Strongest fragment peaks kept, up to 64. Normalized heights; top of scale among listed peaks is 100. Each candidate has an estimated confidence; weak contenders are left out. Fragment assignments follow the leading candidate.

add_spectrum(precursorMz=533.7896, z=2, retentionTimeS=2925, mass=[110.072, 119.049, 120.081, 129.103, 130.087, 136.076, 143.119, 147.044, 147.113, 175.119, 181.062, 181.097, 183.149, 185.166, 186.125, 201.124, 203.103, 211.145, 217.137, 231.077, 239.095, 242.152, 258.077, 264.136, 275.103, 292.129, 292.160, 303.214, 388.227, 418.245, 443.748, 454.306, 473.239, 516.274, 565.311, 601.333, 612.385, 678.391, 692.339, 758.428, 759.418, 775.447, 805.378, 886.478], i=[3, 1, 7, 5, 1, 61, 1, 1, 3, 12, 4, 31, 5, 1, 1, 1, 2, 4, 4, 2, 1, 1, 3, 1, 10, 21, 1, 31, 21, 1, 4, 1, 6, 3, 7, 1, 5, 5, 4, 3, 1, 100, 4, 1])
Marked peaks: y1 (175.119) | y2 (303.214) | y3 (418.245) | y4 (565.311) | y5 (678.391) | y6 (775.447) | y6^2 (388.227) | b2 (292.129) | y6-NH3 (758.428) | y7-NH3 (886.478) | y7-NH3^2 (443.748) | b2-NH3 (275.103) | a2 (264.136) | int. PL-CO (183.149) | int. PL (211.145) | int. PLFD (473.239) | int. PLFDK (601.333) | immonium F (120.081) | immonium Y (136.076)
Call: YQPLFDKR
Reliability: 99%
Competing matches: none
Mods: none | Elemental formula: C50H75N13O13 | Theoretical neutral mass: 1065.5607 Da | Precursor error: +3.7 ppm | Precursor neutral mass: 1065.565 Da | Order not shown by the fragments: Y1-Q2

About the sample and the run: Sample origin: Homo sapiens. The data were collected using HCD fragmentation.